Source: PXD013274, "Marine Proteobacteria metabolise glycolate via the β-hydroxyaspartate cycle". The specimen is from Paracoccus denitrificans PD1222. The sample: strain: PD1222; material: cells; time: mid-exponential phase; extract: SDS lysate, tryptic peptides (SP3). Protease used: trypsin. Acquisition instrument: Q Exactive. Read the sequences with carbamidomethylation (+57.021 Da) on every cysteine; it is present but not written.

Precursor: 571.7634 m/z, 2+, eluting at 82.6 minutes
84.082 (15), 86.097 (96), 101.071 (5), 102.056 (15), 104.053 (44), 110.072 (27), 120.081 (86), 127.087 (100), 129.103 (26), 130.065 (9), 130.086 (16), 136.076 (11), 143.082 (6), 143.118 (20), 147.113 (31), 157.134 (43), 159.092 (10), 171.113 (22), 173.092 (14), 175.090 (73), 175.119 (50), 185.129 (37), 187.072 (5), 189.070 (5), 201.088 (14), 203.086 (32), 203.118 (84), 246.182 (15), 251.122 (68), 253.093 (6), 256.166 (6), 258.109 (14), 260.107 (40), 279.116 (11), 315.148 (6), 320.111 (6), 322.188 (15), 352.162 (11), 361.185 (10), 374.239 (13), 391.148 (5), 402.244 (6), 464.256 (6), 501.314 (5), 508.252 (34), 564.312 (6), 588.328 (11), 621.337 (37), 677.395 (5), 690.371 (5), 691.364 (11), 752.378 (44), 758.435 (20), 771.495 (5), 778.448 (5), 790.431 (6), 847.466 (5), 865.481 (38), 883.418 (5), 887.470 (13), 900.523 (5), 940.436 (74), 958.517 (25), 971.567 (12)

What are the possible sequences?
AMGMMLFADR, almost certain

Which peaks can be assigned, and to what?
y1 +R (175.119), y3 +AD (361.185), y4 +F (508.252), y5 +L (621.337), y6 +M (752.378), y7 +M (883.418), y8 +G (940.436), b2 +AM (203.086), b3 +G (260.107), b4 +M (391.148), a2 (175.090), internal-AD (187.072), internal-MG (189.070), internal-MGM (320.111), imm L/I (86.097), imm M (104.053), imm F (120.081)
Likely also present: ALAEGLWNLR (2+, m/z 571.82): b2 (185.129), b3 (256.166), y3 (402.244), y4 (588.328), y6 (758.435), y7 (887.470), y8 (958.517)